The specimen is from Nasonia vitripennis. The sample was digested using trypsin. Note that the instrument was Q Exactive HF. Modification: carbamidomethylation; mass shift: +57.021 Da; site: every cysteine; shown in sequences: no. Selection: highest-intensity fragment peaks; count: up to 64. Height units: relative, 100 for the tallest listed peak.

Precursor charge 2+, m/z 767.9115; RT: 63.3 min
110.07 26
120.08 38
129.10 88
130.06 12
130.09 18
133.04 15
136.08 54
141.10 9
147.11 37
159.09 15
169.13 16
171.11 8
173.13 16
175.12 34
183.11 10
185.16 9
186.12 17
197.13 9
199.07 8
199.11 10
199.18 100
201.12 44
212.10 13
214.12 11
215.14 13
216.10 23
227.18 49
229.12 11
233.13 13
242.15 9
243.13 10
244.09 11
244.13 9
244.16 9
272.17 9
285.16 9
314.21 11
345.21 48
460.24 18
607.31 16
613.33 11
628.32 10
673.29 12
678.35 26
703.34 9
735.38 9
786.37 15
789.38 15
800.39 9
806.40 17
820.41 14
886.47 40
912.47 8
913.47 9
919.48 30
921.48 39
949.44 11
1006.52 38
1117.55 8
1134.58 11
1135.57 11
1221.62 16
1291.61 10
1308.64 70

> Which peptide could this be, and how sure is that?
{"IISSQSLQAFDPTK": "confident, 99%"}

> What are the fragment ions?
120.08 imm F | 129.10 y1-H2O | 130.09 y1-NH3 | 147.11 y1 | 171.11 int. PT-CO | 173.13 int. IS-CO | 183.11 int. IS-H2O | 199.11 int. PT | 199.18 a2 | 201.12 int. IS | 216.10 int. SQ | 227.18 b2 | 242.15 int. LQ | 314.21 b3 | 345.21 y3 | 460.24 y4 | 607.31 y5 | 678.35 y6 | 789.38 y7-NH3 | 806.40 y7 | 919.48 y8 | 1006.52 y9 | 1117.55 y10-NH3 | 1134.58 y10 | 1135.57 y10 iso1 | 1221.62 y11 | 1291.61 y12-NH3 | 1308.64 y12

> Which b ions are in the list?
b2 and b3.